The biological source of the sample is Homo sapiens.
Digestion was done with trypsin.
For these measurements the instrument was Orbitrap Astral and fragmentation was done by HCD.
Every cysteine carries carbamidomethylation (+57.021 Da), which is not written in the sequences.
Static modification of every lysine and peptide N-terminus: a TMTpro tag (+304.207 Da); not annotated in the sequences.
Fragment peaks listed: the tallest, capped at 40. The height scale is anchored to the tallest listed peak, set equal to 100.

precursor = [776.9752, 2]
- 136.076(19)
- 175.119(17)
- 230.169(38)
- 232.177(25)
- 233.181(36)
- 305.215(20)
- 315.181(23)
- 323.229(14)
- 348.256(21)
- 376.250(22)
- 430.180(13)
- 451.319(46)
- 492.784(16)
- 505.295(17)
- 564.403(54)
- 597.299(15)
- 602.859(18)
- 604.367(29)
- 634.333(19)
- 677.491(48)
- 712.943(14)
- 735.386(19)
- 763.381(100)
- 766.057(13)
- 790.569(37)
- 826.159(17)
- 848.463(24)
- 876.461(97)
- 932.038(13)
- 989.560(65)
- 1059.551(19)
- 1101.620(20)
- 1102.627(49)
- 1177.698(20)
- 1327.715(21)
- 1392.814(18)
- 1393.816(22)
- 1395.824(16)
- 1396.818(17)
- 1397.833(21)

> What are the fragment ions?
intact tag at 305.215; a1 at 348.256; b1 at 376.250; y1 at 451.319; b2 at 505.295; y2 at 564.403; b3 at 634.333; y3 at 677.491; a4 at 735.386; b4 at 763.381; y4 at 790.569; a5 at 848.463; b5 at 876.461; b7 at 1102.627; y7 at 1177.698

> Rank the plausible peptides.
AEEELLLK
Assignment confidence: very strong

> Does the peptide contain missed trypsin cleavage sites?
Count: 0.

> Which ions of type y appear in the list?
y1, y2, y3, y4 and y7.

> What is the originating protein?
MAP7 domain-containing protein 2 (MAP7D2, Q96T17), residues 484 to 491.

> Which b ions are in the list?
b1, b2, b3, b4, b5 and b7.